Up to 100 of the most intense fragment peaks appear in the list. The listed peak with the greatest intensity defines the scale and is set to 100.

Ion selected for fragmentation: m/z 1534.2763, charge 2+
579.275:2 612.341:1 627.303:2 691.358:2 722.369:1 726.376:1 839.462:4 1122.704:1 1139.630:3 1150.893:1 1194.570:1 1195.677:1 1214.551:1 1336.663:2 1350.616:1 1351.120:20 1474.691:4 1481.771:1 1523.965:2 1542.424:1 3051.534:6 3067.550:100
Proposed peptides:
1) GGIVAIDNVLWGGEVINPAADDLSSQTIDK (0.60)
Peak assignments: 691.358 -> y6+, 722.369 -> b8-H2O+, 839.462 -> b9+, 1474.691 -> y14+, 3067.550 -> p+

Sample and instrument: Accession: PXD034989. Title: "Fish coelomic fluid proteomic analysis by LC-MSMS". The peptides result from digestion with trypsin. Source instrument: timsTOF Pro.